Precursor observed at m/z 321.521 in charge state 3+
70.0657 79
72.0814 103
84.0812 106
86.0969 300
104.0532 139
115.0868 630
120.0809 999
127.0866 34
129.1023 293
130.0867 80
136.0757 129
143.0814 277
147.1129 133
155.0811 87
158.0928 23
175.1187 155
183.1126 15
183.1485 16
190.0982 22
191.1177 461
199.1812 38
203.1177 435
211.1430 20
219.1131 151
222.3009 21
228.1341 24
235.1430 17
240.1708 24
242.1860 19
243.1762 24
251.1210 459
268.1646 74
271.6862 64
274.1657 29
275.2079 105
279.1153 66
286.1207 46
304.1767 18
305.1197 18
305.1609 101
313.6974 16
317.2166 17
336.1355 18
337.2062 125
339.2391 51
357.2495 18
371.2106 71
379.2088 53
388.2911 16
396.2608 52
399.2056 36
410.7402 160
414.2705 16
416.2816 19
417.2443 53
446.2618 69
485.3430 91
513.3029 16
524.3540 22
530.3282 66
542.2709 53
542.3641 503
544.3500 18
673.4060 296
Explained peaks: 147.1129 is y1, 275.2079 is y2, 388.2911 is y3, 485.3430 is y4, 243.1762 is y4(2+), 542.3641 is y5, 271.6862 is y5(2+), 673.4060 is y6, 337.2062 is y6(2+), 410.7402 is y7(2+), 446.2618 is y8(2+), 143.0814 is b2, 129.1023 is y1-H2O, 130.0867 is y1-NH3, 115.0868 is a2, 127.0866 is int GP-CO, 155.0811 is int GP, 183.1485 is int PL-CO, 191.1177 is int AF-CO, 211.1430 is int PL, 219.1131 is int AF, 242.1860 is int LK, 251.1210 is int FM-CO, 268.1646 is int GPL, 279.1153 is int FM, 286.1207 is int MGP, 336.1355 is int FMG, 339.2391 is int PLK, 396.2608 is int GPLK, 399.2056 is int MGPL, 70.0657 is imm P, 84.0812 is imm K-NH3, 86.0969 is imm L/I, 104.0532 is imm M, 120.0809 is imm F
Potential peptides:
  AAFMGPLKK	99%
PTMs: none | Monoisotopic mass: 961.5419 Da | Matched intensity: 79% | Bonds covered: 8 of 8 | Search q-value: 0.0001

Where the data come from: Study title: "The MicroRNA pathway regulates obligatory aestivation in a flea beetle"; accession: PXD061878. Organism of origin: Psylliodes chrysocephalus. Experimental condition: material: whole body, adult females (pool of 4). Enzymatic digestion was performed using trypsin. The instrument in this experiment was Q Exactive; ions were fragmented by HCD.